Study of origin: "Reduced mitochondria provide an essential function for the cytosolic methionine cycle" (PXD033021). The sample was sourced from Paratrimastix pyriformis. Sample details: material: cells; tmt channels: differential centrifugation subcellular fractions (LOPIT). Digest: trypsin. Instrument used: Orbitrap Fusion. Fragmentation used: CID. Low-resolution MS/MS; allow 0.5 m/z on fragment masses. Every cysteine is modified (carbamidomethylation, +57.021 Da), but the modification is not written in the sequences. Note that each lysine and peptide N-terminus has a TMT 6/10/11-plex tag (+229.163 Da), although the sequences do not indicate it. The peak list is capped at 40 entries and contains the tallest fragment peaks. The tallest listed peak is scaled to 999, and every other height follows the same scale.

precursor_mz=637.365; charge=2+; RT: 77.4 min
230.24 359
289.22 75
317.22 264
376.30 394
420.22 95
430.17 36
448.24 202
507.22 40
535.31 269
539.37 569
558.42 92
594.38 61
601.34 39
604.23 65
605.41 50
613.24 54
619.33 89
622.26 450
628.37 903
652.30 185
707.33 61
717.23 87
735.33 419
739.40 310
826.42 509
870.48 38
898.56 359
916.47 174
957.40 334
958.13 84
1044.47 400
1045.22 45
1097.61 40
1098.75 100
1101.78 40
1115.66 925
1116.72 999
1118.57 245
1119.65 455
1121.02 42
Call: SMSSLYK [secure]
Mods: only the fixed ones; Chemical formula: C51[13C]8H98N10[15N]2O16S; Calculated monoisotopic mass: 1272.7154 Da; Bond coverage: 6 of 6; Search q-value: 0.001; Taxon: Paratrimastix pyriformis; Neutral mass: 1272.715 Da; Stretches of unproven order: none
Annotation: 289.22 a1, 317.22 b1, 376.30 y1, 420.22 a2, 430.17 b2-H2O, 448.24 b2, 507.22 a3, 535.31 b3, 539.37 y2, 594.38 a4, 604.23 b4-H2O, 622.26 b4, 628.37 p-H2O^2, 652.30 y3, 707.33 a5, 717.23 b5-H2O, 735.33 b5, 739.40 y4, 826.42 y5, 870.48 a6, 898.56 b6, 957.40 y6